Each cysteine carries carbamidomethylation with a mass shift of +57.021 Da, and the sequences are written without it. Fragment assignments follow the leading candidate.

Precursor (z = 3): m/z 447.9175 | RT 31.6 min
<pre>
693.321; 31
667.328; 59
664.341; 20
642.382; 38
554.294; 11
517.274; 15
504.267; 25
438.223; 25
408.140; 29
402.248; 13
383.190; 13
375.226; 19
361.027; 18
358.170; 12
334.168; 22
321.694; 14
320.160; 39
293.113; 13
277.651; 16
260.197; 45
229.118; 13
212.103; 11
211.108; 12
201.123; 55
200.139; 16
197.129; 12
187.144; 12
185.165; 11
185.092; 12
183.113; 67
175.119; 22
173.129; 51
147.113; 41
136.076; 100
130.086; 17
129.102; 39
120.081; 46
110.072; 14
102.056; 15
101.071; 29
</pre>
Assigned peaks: 147.11 (y1); 260.20 (y2); 642.38 (y6); 321.69 (y6²⁺); 358.17 (b3); 129.10 (y1-H2O); 130.09 (y1-NH3); 554.29 (b5-H2O); 277.65 (b5-H2O²⁺); 101.07 (imm Q); 102.06 (imm E)
Plausible peptides:
* KDNITQPGEVIK (prob. 90%)
Mods: none; Formula: C58H100N16O20; Explained intensity: 26%; From protein: Chaperone protein DnaJ (GL50803_0015398, A8B8J9); Protein positions: 299-310; Precursor neutral mass: 1340.731 Da

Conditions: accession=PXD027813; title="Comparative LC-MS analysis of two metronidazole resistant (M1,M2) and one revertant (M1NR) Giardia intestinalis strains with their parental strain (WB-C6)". Organism: Giardia lamblia ATCC 50803. Protease used: trypsin. The instrument was Q Exactive Plus, and the fragmentation method was HCD.